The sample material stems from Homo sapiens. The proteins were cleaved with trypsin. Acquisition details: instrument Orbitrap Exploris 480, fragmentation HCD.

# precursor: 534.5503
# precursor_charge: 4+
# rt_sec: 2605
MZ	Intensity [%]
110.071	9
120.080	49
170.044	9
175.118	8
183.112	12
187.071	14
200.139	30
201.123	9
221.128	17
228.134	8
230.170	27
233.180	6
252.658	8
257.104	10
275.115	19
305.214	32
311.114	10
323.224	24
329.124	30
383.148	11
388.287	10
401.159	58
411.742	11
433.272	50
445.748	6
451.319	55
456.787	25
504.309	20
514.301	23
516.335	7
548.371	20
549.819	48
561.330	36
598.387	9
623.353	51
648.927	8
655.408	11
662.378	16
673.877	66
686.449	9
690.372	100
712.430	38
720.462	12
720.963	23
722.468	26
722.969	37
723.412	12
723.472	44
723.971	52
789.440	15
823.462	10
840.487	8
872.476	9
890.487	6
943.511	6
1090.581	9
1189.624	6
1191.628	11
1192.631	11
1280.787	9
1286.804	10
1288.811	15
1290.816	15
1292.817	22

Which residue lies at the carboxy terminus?
K, lysine.

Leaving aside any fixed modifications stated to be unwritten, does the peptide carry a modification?
Yes, specifically a TMTpro tag on the N-terminus and a TMTpro tag on K14.

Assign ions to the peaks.
451.319 (y1 +K[TMTpro]), 548.371 (y2 +P), 456.787 (y5^2+ +AHR), 514.301 (y6^2+ +D), 549.819 (y7^2+ +A), 623.353 (y8^2+ +F), 673.877 (y9^2+ +T), 723.412 (y10^2+ +V), 433.272 (b1 +[TMTpro]-Q), 504.309 (b2 +A), 561.330 (b3 +G), 690.372 (b4 +E), 789.440 (b5 +V), 890.487 (b6 +T), 872.476 (b6-H2O), 1090.581 (b8-H2O), 662.378 (a4), 183.112 (internal VT-H2O), 187.071 (internal GE), 201.123 (internal VT), 110.071 (H immonium), 120.080 (F immonium), 305.214 (intact tag)

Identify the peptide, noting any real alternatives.
[TMTpro]-QAGEVTFADAHRPK[TMTpro]
Chance of being right: 0.99
Also possible: none close

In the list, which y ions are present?
y1, y2, y5, y6, y7, y8, y9 and y10.

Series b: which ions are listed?
b1, b2, b3, b4, b5 and b6.

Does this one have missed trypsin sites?
Zero.

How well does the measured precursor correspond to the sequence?
The expected m/z is 534.5518, making the error -2.8 ppm.